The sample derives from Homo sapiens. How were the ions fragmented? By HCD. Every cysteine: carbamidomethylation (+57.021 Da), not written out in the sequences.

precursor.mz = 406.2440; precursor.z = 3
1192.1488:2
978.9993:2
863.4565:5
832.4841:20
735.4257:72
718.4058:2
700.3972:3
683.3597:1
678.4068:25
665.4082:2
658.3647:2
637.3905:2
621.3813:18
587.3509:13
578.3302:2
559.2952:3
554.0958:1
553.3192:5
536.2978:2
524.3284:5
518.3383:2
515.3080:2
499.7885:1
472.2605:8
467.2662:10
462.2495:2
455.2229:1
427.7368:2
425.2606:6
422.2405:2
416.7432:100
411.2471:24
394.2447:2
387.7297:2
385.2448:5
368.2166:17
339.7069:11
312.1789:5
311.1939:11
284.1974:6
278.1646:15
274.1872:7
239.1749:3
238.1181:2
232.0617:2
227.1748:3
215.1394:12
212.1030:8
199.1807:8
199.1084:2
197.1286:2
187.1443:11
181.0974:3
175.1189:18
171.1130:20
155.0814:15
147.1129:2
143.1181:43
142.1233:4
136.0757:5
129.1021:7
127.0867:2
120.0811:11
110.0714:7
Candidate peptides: {"GLLTPGGPIHVR": 0.99}
Mods: none
Formula: C55H93N17O14
Theoretical neutral mass: 1215.7088 Da
Organism: Homo sapiens
Measured neutral mass: 1215.710 Da
Residues the ladder does not order: G1-L2
Ion assignments: {"110.0714": "imm(H)", "127.0867": "int PG-CO", "143.1181": "a2", "155.0814": "int PG", "171.1130": "b2", "175.1189": "y1", "181.0974": "int TP-H2O", "187.1443": "int LT-CO", "197.1286": "int LT-H2O", "199.1084": "int TP", "199.1807": "int LL-CO", "212.1030": "int PGG", "215.1394": "int LT", "227.1748": "int LL", "274.1872": "y2", "284.1974": "b3", "311.1939": "y5++", "339.7069": "y6++", "368.2166": "y7++", "385.2448": "b4", "411.2471": "y3", "416.7432": "y8++", "422.2405": "int PGGPI", "467.2662": "y9++", "524.3284": "y4", "559.2952": "int PGGPIH", "578.3302": "b7-H2O", "621.3813": "y5", "678.4068": "y6", "718.4058": "y7-NH3", "735.4257": "y7", "832.4841": "y8"}